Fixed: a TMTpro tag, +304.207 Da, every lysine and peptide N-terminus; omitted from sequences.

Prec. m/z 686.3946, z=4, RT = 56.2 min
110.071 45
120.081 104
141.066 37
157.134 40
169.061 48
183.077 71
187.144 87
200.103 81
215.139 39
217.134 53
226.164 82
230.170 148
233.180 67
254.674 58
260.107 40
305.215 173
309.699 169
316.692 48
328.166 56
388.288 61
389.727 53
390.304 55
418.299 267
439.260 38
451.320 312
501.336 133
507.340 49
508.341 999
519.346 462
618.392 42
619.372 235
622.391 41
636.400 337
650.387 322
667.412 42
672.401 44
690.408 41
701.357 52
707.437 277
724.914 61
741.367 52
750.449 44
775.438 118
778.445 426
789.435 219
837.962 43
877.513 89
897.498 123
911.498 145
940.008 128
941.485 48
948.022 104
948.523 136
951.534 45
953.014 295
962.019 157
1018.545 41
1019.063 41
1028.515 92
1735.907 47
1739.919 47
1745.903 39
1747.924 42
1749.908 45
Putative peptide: LTMQVSSLQREPFTIAQGK
Chance of being right: 99%
Other possibilities: none close
Calculated mass: 2741.5395 Da; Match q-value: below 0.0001; Protein: Protein DEK (DEK, P35659); Organism: Homo sapiens; Residues whose order the peaks leave open: S6-R10
Ions assigned: 120.081 [Imm-F] | 187.144 [int TI-28] | 200.103 [int AQ] | 215.139 [int TI] | 226.164 [y1^2] | 254.674 [y2^2] | 260.107 [int MQ] | 305.215 [intact tag] | 390.304 [a1] | 418.299 [b1] | 451.320 [y1] | 501.336 [b2-18] | 508.341 [y2] | 519.346 [b2] | 618.392 [y3-18] | 619.372 [y3-17] | 622.391 [a3] | 636.400 [y3] | 650.387 [b3] | 690.408 [y4-17] | 707.437 [y4] | 724.914 [b10^2] | 750.449 [a4] | 778.445 [b4] | 789.435 [b11^2] | 837.962 [b12^2] | 877.513 [b5] | 911.498 [b13^2] | 953.014 [b14-18^2] | 962.019 [b14^2]

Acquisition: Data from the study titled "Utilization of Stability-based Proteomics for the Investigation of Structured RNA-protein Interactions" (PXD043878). Sample from Homo sapiens. Sample details: strain: LNCaP; material: nuclear lysate. The protease here was trypsin. Fragmentation was carried out by HCD, with Orbitrap Exploris 480 as the instrument.